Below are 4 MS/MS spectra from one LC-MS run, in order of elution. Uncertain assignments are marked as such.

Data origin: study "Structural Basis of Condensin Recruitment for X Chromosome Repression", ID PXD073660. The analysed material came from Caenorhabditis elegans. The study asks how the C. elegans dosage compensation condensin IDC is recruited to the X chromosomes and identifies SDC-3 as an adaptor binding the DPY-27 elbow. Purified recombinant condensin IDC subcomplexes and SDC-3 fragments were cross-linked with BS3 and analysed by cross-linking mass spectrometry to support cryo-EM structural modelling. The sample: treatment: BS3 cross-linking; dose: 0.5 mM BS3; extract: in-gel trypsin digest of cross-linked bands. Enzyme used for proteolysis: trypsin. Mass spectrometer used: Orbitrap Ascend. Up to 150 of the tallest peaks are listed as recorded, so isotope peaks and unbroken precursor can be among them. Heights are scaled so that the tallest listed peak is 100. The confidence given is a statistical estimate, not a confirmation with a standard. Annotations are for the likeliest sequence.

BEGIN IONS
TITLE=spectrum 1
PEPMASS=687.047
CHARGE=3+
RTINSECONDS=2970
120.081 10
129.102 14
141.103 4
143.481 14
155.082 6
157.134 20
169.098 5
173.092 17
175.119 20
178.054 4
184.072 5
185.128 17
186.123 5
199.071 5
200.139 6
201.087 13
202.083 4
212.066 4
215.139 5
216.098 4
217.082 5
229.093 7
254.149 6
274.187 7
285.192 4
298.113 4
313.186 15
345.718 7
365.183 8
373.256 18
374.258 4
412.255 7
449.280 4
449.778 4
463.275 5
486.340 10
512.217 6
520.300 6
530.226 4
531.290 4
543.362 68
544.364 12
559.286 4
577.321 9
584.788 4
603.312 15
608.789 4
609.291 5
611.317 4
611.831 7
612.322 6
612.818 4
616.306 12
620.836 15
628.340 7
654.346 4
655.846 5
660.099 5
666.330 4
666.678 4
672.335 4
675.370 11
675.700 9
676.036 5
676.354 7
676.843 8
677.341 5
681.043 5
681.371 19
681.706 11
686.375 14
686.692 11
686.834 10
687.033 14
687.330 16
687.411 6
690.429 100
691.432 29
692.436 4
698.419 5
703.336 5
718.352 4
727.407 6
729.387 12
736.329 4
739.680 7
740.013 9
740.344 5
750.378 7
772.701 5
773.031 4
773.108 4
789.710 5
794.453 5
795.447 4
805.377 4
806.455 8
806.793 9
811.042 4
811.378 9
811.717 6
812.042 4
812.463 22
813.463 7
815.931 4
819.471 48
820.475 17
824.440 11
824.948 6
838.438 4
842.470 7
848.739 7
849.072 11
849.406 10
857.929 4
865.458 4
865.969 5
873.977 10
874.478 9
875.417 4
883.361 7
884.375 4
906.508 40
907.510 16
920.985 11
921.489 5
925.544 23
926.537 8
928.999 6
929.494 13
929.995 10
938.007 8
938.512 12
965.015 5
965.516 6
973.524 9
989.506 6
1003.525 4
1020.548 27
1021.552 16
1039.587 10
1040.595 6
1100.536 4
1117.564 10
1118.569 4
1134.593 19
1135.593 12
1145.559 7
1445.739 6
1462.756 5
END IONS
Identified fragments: [(175.119, "y1 +R"), (274.187, "y2 +V"), (373.256, "y3 +V"), (486.340, "y4 +I"), (543.362, "y5 +G"), (690.429, "y6 +F"), (345.718, "y6²⁺"), (819.471, "y7 +E"), (906.508, "y8 +S"), (1020.548, "y9 +N"), (1134.593, "y10 +N"), (1462.756, "y13 +TNI"), (824.440, "y14²⁺ +K[Carbamidomethyl]"), (873.977, "y15²⁺ +V"), (938.007, "y16²⁺ +Q"), (973.524, "y17²⁺ +A"), (185.128, "b2 +LA"), (313.186, "b3 +Q"), (412.255, "b4 +V"), (698.419, "b6 +K[Carbamidomethyl]T"), (812.463, "b7 +N"), (925.544, "b8 +I"), (463.275, "b8²⁺"), (1039.587, "b9 +N"), (520.300, "b9²⁺"), (577.321, "b10²⁺ +N"), (620.836, "b11²⁺ +S"), (1003.525, "y9-NH3"), (1117.564, "y10-NH3"), (559.286, "y10-NH3²⁺"), (1445.739, "y13-NH3"), (815.931, "y14-NH3²⁺"), (865.458, "y15-NH3²⁺"), (928.999, "y16-H2O²⁺"), (929.494, "y16-NH3²⁺"), (965.015, "y17-NH3²⁺"), (794.453, "b7-H2O"), (611.831, "b11-H2O²⁺"), (612.322, "b11-NH3²⁺"), (676.354, "b12-H2O²⁺"), (676.843, "b12-NH3²⁺"), (750.378, "b13-NH3²⁺"), (157.134, "a2"), (285.192, "a3"), (681.043, "precursor-H2O³⁺"), (184.072, "int. NS-H2O"), (199.071, "int. SE-H2O"), (202.083, "int. NS"), (216.098, "int. TN"), (217.082, "int. SE"), (229.093, "int. NN"), (120.081, "Imm-F"), (374.258, "y3 13C"), (544.364, "y5 13C"), (612.818, "b11-NH3²⁺ 13C"), (677.341, "b12-NH3²⁺ 13C"), (691.432, "y6 13C"), (692.436, "y6 13C2"), (813.463, "b7 13C"), (820.475, "y7 13C"), (824.948, "y14²⁺ 13C"), (874.478, "y15²⁺ 13C"), (907.510, "y8 13C"), (929.995, "y16-NH3²⁺ 13C"), (938.512, "y16²⁺ 13C"), (965.516, "y17-NH3²⁺ 13C"), (1021.552, "y9 13C"), (1040.595, "b9 13C"), (1118.569, "y10-NH3 13C"), (1135.593, "y10 13C")]
Putative peptide: LAQVK[Carbamidomethyl]TNINNSEFGIVVR
Conf.: 0.90
PTMs: carbamidomethylation on K5 | Bonds covered: 17 of 17 | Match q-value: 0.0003 | Protein: Mitotic chromosome and X-chromosome-associated protein mix-1 (mix-1, Q09591) | Location: 741-758

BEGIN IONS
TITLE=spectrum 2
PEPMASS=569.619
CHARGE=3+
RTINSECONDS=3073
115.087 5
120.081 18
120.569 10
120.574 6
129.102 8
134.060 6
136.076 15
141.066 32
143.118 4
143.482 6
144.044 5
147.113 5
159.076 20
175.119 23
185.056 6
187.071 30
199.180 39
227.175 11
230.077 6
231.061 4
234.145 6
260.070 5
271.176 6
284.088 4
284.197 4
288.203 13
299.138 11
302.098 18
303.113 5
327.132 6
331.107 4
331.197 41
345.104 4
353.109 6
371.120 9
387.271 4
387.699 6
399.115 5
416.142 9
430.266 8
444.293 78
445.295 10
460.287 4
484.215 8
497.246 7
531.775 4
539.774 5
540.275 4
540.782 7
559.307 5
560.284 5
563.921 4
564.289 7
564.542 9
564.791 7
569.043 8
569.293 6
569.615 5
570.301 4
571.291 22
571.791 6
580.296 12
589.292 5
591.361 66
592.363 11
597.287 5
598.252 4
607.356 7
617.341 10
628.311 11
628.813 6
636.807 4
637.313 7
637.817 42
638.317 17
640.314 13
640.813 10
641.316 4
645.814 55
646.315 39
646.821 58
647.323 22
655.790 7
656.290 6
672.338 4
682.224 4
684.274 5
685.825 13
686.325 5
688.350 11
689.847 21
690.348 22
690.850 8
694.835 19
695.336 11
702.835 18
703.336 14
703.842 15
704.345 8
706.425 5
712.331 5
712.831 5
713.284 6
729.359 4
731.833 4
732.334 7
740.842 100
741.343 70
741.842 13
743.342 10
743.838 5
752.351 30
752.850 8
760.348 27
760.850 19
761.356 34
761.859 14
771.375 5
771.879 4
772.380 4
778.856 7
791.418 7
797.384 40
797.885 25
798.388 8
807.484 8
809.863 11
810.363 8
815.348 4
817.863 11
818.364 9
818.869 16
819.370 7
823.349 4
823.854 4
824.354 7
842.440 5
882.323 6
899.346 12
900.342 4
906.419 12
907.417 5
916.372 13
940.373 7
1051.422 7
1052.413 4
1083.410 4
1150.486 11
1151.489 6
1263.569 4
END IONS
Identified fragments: [(147.113, "y1 +K"), (234.145, "y2 +S"), (331.197, "y3 +P"), (430.266, "y4 +V"), (559.307, "y5 +E"), (688.350, "y6 +E"), (655.790, "y11²⁺"), (712.331, "y12²⁺ +L"), (740.842, "y13²⁺ +G"), (797.384, "y14²⁺ +L"), (227.175, "b2 +IL"), (284.197, "b3 +G"), (906.419, "b8"), (129.102, "y1-H2O"), (731.833, "y13-H2O²⁺"), (732.334, "y13-NH3²⁺"), (760.348, "b7-NH3"), (199.180, "a2"), (569.615, "precursor³⁺"), (656.290, "y11²⁺ 13C"), (712.831, "y12²⁺ 13C"), (741.343, "y13²⁺ 13C"), (741.842, "y13²⁺ 13C2"), (797.885, "y14²⁺ 13C"), (798.388, "y14²⁺ 13C2"), (907.417, "b8 13C")]
Putative peptide: ILGLNEDEIEEVPSK plus a sodium ion in place of a proton (+21.982 Da), site not determined
Conf.: 0.90
Protein: Condensin complex subunit capg-1 (capg-1, G5EFJ4) | Location: 1025-1039

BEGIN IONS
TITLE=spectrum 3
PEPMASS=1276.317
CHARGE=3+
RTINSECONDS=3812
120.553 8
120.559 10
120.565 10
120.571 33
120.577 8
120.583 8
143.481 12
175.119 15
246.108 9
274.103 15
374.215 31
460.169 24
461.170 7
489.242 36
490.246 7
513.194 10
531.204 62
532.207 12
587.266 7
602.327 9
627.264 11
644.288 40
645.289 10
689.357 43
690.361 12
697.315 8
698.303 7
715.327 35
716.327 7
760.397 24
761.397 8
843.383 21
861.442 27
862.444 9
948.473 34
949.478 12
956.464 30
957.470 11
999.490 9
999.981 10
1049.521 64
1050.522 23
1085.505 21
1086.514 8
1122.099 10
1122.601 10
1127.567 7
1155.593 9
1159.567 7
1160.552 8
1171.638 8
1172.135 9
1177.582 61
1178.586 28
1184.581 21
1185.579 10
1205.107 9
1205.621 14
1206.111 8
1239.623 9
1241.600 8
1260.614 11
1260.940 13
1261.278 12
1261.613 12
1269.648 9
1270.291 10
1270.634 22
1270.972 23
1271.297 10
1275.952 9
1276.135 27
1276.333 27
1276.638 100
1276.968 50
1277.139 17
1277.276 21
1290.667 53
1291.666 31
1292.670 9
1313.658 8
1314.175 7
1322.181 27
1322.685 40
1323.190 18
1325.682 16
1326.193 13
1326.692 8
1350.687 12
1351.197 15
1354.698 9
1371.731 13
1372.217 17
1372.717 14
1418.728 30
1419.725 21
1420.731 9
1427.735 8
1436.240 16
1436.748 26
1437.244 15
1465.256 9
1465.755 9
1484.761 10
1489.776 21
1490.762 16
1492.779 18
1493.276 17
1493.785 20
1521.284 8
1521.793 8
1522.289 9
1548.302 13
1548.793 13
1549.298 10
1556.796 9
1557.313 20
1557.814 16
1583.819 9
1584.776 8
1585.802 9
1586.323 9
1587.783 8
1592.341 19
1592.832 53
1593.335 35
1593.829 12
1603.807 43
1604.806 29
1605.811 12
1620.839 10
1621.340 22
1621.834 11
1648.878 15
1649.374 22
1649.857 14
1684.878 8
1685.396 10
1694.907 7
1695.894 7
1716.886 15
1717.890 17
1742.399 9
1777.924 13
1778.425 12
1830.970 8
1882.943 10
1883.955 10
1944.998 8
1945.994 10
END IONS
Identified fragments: [(175.119, "y1 +R"), (374.215, "y3 +AQ"), (489.242, "y4 +D"), (602.327, "y5 +I"), (689.357, "y6 +S"), (760.397, "y7 +A"), (861.442, "y8 +T"), (948.473, "y9 +S"), (1049.521, "y10 +T"), (1177.582, "y11 +Q"), (1290.667, "y12 +L"), (1418.728, "y13 +Q"), (1489.776, "y14 +A"), (1603.807, "y15 +N"), (1716.886, "y16 +I"), (1944.998, "y18 +DI"), (1122.099, "y21²⁺ +KGI"), (1171.638, "y22²⁺ +V"), (1322.181, "y25²⁺ +GED"), (1371.731, "y26²⁺ +V"), (1436.240, "y27²⁺ +E"), (1492.779, "y28²⁺ +L"), (1556.796, "y29²⁺ +Q"), (1592.341, "y30²⁺ +A"), (1648.878, "y31²⁺ +L"), (274.103, "b2 +SE[Carbamidomethyl]"), (460.169, "b4 +AD"), (531.204, "b5 +A"), (644.288, "b6 +L"), (715.327, "b7 +A"), (843.383, "b8 +Q"), (956.464, "b9 +L"), (1085.505, "b10 +E"), (1184.581, "b11 +V"), (1241.600, "b12 +G"), (1882.943, "b18"), (999.490, "b19²⁺ +D"), (1205.107, "b23²⁺"), (1325.682, "b25²⁺ +QL"), (1159.567, "y11-H2O"), (1160.552, "y11-NH3"), (1585.802, "y15-H2O"), (1313.658, "y25-NH3²⁺"), (1427.735, "y27-NH3²⁺"), (1548.302, "y29-NH3²⁺"), (1583.819, "y30-NH3²⁺"), (513.194, "b5-H2O"), (697.315, "b7-H2O"), (1260.614, "b24-NH3²⁺"), (246.108, "a2"), (461.170, "b4 13C"), (490.246, "y4 13C"), (532.207, "b5 13C"), (645.289, "b6 13C"), (690.361, "y6 13C"), (716.327, "b7 13C"), (761.397, "y7 13C"), (862.444, "y8 13C"), (949.478, "y9 13C"), (957.470, "b9 13C"), (1050.522, "y10 13C"), (1086.514, "b10 13C"), (1122.601, "y21²⁺ 13C"), (1172.135, "y22²⁺ 13C"), (1178.586, "y11 13C"), (1185.579, "b11 13C"), (1291.666, "y12 13C"), (1292.670, "y12 13C2"), (1322.685, "y25²⁺ 13C"), (1323.190, "y25²⁺ 13C2"), (1326.193, "b25²⁺ 13C"), (1326.692, "b25²⁺ 13C2"), (1419.725, "y13 13C"), (1420.731, "y13 13C2"), (1436.748, "y27²⁺ 13C"), (1437.244, "y27²⁺ 13C2"), (1493.276, "y28²⁺ 13C"), (1493.785, "y28²⁺ 13C2"), (1548.793, "y29-NH3²⁺ 13C"), (1549.298, "y29-NH3²⁺ 13C2"), (1592.832, "y30²⁺ 13C"), (1593.335, "y30²⁺ 13C2"), (1593.829, "y30²⁺ 13C3"), (1604.806, "y15 13C"), (1605.811, "y15 13C2"), (1649.374, "y31²⁺ 13C"), (1717.890, "y16 13C"), (1883.955, "b18 13C"), (1945.994, "y18 13C")]
Putative peptide: SE[Carbamidomethyl]ADALAQLEVGEDVKGIDIINAQLQTSTASIDAQR
Conf.: 0.65
Alternatives: other (confidence 0.35)

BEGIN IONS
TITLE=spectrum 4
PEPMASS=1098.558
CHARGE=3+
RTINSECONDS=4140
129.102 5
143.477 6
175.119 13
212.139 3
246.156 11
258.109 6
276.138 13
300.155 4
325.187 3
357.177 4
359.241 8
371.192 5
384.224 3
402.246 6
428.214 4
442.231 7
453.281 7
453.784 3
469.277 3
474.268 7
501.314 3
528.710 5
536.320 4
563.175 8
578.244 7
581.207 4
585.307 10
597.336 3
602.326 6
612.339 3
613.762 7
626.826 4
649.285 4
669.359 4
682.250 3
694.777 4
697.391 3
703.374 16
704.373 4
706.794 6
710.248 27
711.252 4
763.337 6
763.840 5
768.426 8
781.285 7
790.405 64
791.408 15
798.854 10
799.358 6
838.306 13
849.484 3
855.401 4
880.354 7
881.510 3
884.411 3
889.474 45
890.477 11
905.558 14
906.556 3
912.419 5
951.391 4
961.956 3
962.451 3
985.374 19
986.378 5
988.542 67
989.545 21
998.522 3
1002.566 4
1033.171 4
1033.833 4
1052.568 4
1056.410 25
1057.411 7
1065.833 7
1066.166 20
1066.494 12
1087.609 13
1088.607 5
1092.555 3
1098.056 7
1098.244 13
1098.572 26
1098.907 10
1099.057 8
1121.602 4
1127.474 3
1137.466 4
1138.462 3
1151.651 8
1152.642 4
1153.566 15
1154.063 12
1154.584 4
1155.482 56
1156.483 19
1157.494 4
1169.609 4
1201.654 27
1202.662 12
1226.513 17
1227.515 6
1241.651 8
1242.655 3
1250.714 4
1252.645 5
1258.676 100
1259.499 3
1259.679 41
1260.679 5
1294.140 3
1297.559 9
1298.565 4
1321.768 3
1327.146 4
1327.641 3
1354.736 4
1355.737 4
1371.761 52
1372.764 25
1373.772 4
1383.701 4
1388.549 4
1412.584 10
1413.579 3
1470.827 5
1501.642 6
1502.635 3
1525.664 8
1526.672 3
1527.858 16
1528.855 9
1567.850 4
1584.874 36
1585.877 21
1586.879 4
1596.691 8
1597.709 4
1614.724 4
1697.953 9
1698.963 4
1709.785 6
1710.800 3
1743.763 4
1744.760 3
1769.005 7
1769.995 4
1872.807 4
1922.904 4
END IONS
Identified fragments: [(175.119, "y1 +R"), (246.156, "y2 +A"), (359.241, "y3 +I"), (474.268, "y4 +D"), (602.326, "y5 +Q"), (703.374, "y6 +T"), (790.405, "y7 +S"), (889.474, "y8 +V"), (988.542, "y9 +V"), (1087.609, "y10 +V"), (1201.654, "y11 +N"), (1258.676, "y12 +G"), (1371.761, "y13 +L"), (1470.827, "y14 +V"), (1527.858, "y15 +G"), (1584.874, "y16 +G"), (1697.953, "y17 +L"), (849.484, "y17²⁺"), (1769.005, "y18 +A"), (276.138, "b2 +M[Oxidation]K"), (581.207, "b5 +PGC[Trioxidation]"), (710.248, "b6 +E"), (838.306, "b7 +Q"), (985.374, "b8 +F"), (1056.410, "b9 +A"), (528.710, "b9²⁺"), (1155.482, "b10 +V"), (578.244, "b10²⁺"), (1226.513, "b11 +A"), (613.762, "b11²⁺"), (1297.559, "b12 +A"), (649.285, "b12²⁺"), (1412.584, "b13 +D"), (706.794, "b13²⁺"), (1525.664, "b14 +I"), (763.337, "b14²⁺"), (1596.691, "b15 +A"), (798.854, "b15²⁺"), (1709.785, "b16 +L"), (855.401, "b16²⁺"), (912.419, "b18²⁺ +GG"), (1922.904, "b19 +V"), (961.956, "b19²⁺"), (1153.566, "b23²⁺"), (1241.651, "y12-NH3"), (1354.736, "y13-NH3"), (1567.850, "y16-NH3"), (212.139, "b2-CH4SO"), (1137.466, "b10-H2O"), (682.250, "a6"), (1092.555, "precursor-H2O³⁺"), (258.109, "int. EQ"), (300.155, "int. ADI"), (357.177, "int. QDI"), (371.192, "int. AADI"), (384.224, "int. VLGN"), (428.214, "int. QDIA"), (563.175, "int. PGC[Trioxidation]EQ"), (704.373, "y6 13C"), (711.252, "b6 13C"), (763.840, "b14²⁺ 13C"), (791.408, "y7 13C"), (799.358, "b15²⁺ 13C"), (890.477, "y8 13C"), (962.451, "b19²⁺ 13C"), (986.378, "b8 13C"), (989.545, "y9 13C"), (1057.411, "b9 13C"), (1088.607, "y10 13C"), (1138.462, "b10-H2O 13C"), (1154.063, "b23²⁺ 13C"), (1156.483, "b10 13C"), (1157.494, "b10 13C2"), (1202.662, "y11 13C"), (1227.515, "b11 13C"), (1242.655, "y12-NH3 13C"), (1259.679, "y12 13C"), (1260.679, "y12 13C2"), (1298.565, "b12 13C"), (1355.737, "y13-NH3 13C"), (1372.764, "y13 13C"), (1373.772, "y13 13C2"), (1413.579, "b13 13C"), (1526.672, "b14 13C"), (1528.855, "y15 13C"), (1585.877, "y16 13C"), (1586.879, "y16 13C2"), (1698.963, "y17 13C"), (1710.800, "b16 13C"), (1769.995, "y18 13C")]
Putative peptide: M[Oxidation]KPGC[Trioxidation]EQFAVAADIALGGVLGNVVVSTQDIAR
Conf.: 0.85
Alternatives: other (confidence 0.15)
PTMs: oxidation on M1 and trioxidation on C5 | Bonds covered: 28 of 31 | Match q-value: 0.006 | Protein: Mitotic chromosome and X-chromosome-associated protein mix-1 (mix-1, Q09591) | Location: 537-568